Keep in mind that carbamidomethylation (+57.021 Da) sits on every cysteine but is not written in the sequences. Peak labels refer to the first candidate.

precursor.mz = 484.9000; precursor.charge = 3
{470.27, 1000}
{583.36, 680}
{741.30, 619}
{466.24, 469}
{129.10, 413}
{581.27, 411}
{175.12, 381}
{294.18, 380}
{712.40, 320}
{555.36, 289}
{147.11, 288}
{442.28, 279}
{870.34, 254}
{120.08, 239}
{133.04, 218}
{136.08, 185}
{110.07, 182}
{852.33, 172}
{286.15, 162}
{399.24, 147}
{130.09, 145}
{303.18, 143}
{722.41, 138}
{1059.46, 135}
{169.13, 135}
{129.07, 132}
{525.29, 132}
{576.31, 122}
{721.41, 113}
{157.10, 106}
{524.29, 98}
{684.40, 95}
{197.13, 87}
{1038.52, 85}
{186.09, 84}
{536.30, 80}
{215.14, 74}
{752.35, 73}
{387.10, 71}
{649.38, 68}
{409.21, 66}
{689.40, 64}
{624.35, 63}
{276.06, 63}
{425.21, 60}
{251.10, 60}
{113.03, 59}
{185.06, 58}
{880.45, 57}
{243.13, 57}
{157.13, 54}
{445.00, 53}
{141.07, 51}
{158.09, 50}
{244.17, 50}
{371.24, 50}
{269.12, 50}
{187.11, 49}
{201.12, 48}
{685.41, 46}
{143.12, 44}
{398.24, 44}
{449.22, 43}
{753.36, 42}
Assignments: 133.04 is C(cam) immonium, 136.08 is Y immonium, 158.09 is y_1-NH3, 175.12 is y_1, 215.14 is int. EL-CO, 243.13 is int. EL, 269.12 is b_2-NH3, 276.06 is int. CD, 286.15 is b_2, 303.18 is y_2, 371.24 is a_3, 399.24 is b_3, 442.28 is a_4, 449.22 is y_3-NH3, 466.24 is y_3, 470.27 is b_4, 555.36 is a_5, 581.27 is y_4, 583.36 is b_5, 684.40 is a_6, 712.40 is b_6, 741.30 is y_5, 852.33 is y_6-H2O, 870.34 is y_6
Proposed peptide: RELALECDYQR 90%
Modified residues: only the fixed ones
Backbone bonds with an ion: 9 of 10
Source protein: Atypical kinase COQ8A, mitochondrial (COQ8A, Q8NI60)
Position in protein: 400-410
Observed mass: 1451.678 Da

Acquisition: Material from Homo sapiens was analysed. The sample: strain: HEK293T; material: cells; method: Q Exactive, data-dependent MS/MS. Digested with trypsin. Fragmentation = HCD.